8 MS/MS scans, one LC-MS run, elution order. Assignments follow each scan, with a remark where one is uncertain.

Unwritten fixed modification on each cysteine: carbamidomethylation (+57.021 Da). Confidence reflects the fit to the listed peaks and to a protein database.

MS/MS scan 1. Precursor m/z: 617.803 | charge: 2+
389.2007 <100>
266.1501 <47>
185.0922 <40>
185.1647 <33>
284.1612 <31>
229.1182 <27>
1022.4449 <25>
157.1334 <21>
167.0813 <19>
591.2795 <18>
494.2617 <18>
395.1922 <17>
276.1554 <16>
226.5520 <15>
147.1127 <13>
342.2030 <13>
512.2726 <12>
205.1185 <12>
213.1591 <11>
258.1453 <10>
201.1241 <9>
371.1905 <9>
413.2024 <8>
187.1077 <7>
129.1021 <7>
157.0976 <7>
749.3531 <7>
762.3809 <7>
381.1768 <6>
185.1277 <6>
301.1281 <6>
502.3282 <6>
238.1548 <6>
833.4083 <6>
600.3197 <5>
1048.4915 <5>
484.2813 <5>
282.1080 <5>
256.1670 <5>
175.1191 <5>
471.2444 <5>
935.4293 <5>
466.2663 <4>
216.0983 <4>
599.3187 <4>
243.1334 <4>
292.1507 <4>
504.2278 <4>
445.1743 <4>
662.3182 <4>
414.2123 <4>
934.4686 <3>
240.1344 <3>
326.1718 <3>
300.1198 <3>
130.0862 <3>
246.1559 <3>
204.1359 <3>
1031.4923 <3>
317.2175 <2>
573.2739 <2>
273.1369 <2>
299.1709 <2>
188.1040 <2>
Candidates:
1) LVSGESAPTMDK - firm
Annotated peaks: 129.1021 is y1-H2O; 130.0862 is y1-NH3; 147.1127 is y1; 185.1647 is a2; 213.1591 is b2; 573.2739 is y5-H2O; 591.2795 is y5; 662.3182 is y6; 749.3531 is y7; 1022.4449 is y10

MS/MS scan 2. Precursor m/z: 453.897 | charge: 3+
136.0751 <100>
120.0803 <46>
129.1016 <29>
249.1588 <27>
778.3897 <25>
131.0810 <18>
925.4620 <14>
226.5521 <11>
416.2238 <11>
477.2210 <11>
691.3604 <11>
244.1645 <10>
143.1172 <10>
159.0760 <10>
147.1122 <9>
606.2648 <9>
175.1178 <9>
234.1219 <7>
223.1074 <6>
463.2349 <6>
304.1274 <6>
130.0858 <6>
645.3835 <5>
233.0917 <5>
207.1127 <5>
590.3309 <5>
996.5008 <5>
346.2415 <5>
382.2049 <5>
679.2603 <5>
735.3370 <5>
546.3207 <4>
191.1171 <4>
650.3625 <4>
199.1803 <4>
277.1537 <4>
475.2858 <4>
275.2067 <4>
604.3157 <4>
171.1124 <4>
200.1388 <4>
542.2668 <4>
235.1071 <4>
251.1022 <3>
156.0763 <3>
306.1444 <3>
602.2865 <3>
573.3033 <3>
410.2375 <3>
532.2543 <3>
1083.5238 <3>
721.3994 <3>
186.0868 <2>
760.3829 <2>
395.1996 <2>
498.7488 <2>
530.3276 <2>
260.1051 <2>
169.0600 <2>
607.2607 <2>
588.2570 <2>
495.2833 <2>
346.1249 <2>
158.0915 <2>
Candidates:
1) LYSAFSSEEAKK - firm
Annotated peaks: 120.0803 is immonium F; 129.1016 is y1-H2O; 130.0858 is y1-NH3; 131.0810 is internal SA-CO; 136.0751 is immonium Y; 147.1122 is y1; 159.0760 is internal SA; 200.1388 is internal AK; 207.1127 is internal FS-CO; 223.1074 is internal YS-CO; 233.0917 is internal YS-H2O; 235.1071 is internal FS; 249.1588 is a2; 251.1022 is internal YS; 275.2067 is y2; 277.1537 is b2; 306.1444 is internal SAF; 346.1249 is internal SEE; 346.2415 is y3; 463.2349 is y8++; 475.2858 is y4; 498.7488 is y9++; 542.2668 is y10++; 691.3604 is y6; 760.3829 is y7-H2O; 778.3897 is y7; 925.4620 is y8; 996.5008 is y9; 1083.5238 is y10

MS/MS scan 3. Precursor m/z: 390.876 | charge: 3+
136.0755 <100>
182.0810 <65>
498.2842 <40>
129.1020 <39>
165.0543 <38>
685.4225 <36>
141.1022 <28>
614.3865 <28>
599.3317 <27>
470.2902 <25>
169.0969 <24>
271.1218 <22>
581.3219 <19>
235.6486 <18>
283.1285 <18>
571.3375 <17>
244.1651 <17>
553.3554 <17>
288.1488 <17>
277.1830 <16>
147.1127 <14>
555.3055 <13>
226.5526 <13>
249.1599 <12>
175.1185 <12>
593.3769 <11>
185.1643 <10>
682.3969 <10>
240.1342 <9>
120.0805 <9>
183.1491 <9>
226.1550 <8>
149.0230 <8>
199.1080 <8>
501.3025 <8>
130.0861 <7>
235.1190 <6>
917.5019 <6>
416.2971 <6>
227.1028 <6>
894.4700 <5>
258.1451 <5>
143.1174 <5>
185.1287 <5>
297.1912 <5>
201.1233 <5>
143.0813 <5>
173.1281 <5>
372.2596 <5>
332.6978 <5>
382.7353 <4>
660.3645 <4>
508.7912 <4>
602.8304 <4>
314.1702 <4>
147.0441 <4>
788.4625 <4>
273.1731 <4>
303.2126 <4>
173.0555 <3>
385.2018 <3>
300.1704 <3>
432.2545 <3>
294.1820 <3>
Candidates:
1) YLDGEPHIVK - good
Annotated peaks: 129.1020 is y1-H2O; 130.0861 is y1-NH3; 136.0755 is immonium Y; 147.1127 is y1; 249.1599 is a2; 297.1912 is y5++; 385.2018 is p-NH3+++; 593.3769 is y5; 894.4700 is y8

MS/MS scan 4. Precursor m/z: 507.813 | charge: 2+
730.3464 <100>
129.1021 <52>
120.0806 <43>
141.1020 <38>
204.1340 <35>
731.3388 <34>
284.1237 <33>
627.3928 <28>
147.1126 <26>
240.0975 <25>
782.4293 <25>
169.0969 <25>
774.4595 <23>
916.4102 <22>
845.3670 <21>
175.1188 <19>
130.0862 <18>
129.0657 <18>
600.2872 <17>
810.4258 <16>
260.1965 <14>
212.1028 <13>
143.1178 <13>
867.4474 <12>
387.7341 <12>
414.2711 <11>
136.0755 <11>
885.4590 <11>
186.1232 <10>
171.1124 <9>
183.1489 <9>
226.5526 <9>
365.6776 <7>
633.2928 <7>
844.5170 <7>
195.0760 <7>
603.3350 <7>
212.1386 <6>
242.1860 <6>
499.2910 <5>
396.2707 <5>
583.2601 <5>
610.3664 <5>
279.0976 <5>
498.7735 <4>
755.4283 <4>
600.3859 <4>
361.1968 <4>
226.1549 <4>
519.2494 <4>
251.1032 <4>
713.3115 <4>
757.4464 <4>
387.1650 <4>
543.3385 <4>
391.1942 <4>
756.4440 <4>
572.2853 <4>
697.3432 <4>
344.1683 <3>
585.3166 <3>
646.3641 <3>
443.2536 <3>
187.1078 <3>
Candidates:
1) AVLKVEDLK - good
Annotated peaks: 129.1021 is y1-H2O; 130.0862 is y1-NH3; 143.1178 is a2; 147.1126 is y1; 171.1124 is b2; 242.1860 is y2-H2O; 260.1965 is y2; 603.3350 is y5; 755.4283 is b7; 844.5170 is y7

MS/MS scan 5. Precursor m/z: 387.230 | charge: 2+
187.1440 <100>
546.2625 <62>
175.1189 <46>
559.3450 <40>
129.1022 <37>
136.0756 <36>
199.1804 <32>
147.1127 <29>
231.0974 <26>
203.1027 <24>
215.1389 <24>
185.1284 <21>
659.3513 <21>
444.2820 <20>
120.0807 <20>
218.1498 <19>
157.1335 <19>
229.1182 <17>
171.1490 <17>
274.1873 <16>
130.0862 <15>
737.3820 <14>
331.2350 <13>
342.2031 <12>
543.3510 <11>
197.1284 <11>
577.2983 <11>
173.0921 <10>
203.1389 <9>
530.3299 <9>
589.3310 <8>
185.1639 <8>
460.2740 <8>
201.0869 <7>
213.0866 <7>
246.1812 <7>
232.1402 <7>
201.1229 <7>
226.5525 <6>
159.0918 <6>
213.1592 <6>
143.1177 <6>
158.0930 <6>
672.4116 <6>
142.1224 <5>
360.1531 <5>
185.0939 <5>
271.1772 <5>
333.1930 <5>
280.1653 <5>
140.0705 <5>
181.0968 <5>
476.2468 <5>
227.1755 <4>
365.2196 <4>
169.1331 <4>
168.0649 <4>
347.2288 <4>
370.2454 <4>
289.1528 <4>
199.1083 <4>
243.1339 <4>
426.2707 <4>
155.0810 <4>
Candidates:
1) LAISDVR - good
Annotated peaks: 157.1335 is a2; 158.0930 is y1-NH3; 175.1189 is y1; 185.1284 is b2; 274.1873 is y2; 476.2468 is y4; 589.3310 is y5

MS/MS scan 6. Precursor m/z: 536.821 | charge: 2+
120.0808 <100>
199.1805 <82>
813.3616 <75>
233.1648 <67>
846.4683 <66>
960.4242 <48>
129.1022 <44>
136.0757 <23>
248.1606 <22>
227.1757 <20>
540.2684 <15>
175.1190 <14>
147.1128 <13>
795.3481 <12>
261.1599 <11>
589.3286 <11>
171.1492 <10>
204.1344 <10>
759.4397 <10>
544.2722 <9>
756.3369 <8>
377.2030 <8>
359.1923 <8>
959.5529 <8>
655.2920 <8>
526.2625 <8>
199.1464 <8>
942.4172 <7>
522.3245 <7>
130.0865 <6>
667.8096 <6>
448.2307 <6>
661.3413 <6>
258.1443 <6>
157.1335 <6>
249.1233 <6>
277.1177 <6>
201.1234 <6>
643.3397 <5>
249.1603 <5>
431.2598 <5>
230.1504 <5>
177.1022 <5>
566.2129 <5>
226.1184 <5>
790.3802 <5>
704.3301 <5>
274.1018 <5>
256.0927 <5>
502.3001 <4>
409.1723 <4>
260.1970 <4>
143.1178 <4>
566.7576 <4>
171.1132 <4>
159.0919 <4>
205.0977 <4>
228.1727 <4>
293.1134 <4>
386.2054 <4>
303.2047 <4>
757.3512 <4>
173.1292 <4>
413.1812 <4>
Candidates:
1) IISGLSAGAVKG - fair
2) LLEKQKEGK - speculative
Another sequence also explains some of the peaks.
Annotated peaks (first sequence): 199.1805 is a2; 204.1344 is y2; 227.1757 is b2; 258.1443 is internal ISG; 303.2047 is y3; 431.2598 is y5; 502.3001 is y6; 589.3286 is y7; 759.4397 is y9; 846.4683 is y10; 959.5529 is y11
Probably mixed in: IFGTDYETK, 2+, precursor 537.26. Ions: 147.1128 is y1; 248.1606 is y2; 261.1599 is b2; 377.2030 is y3; 540.2684 is y4; 655.2920 is y5; 756.3369 is y6; 813.3616 is y7

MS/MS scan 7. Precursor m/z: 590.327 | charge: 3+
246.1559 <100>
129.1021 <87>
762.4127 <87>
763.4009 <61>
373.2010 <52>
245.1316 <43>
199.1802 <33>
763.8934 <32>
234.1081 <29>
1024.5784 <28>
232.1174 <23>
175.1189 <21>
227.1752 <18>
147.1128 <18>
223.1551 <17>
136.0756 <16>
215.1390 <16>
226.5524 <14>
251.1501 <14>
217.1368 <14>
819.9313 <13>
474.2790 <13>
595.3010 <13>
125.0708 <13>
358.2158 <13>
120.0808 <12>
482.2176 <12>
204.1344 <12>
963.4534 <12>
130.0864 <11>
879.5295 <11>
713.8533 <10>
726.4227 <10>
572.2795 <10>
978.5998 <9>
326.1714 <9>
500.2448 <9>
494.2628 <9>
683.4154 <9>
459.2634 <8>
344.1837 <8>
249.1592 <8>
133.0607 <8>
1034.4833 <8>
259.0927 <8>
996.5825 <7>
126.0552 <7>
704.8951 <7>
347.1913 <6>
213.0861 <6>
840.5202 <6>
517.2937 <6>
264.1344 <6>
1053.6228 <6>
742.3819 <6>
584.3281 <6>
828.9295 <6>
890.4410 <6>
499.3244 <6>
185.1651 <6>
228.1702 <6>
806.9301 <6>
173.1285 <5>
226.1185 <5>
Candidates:
1) IIVNGREIEIRDDAR - good
Annotated peaks: 175.1189 is y1; 199.1802 is a2; 227.1752 is b2; 246.1559 is y2; 373.2010 is y6++; 494.2628 is y8++; 500.2448 is internal IRDD; 584.3281 is p-H2O+++; 704.8951 is b12++; 713.8533 is y12-NH3++; 762.4127 is b13++; 819.9313 is y14-NH3++; 996.5825 is a9; 1024.5784 is b9

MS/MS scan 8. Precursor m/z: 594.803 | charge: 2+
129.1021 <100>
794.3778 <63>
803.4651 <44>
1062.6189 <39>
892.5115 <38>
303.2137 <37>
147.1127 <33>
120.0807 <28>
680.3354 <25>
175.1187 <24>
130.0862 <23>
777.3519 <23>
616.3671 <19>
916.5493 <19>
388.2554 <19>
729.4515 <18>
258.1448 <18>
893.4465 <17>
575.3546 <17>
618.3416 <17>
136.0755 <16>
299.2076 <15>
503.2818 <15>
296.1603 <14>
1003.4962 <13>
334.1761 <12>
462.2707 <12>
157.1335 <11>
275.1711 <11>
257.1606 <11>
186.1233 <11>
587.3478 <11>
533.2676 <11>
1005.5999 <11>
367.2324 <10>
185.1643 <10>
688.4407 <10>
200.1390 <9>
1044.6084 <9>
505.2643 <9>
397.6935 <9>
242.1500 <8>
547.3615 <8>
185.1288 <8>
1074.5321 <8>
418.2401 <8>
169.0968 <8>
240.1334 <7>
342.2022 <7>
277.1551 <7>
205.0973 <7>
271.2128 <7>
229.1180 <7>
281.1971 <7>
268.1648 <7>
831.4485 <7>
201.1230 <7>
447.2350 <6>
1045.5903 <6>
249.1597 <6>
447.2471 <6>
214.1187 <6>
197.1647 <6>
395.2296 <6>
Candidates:
1) (-17.03)-QALVNFDDKR - firm
Annotated peaks: 120.0807 is immonium F; 175.1187 is y1; 268.1648 is a3; 296.1603 is b3; 303.2137 is y2; 367.2324 is a4; 395.2296 is b4; 397.6935 is y6++; 418.2401 is y3; 533.2676 is y4; 680.3354 is y5; 777.3519 is y6-NH3; 794.3778 is y6; 893.4465 is y7

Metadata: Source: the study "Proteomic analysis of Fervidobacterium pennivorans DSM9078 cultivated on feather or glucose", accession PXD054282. In terms of species, the sample is from Fervidobacterium pennivorans DSM 9078. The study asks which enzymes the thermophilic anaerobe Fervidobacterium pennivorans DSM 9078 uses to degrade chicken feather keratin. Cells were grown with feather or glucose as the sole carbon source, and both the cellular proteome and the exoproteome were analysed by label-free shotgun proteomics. Sample conditions: strain: DSM 9078; genome: CP003260. Protein digestion was performed with trypsin. The instrument used was Orbitrap Exploris 480.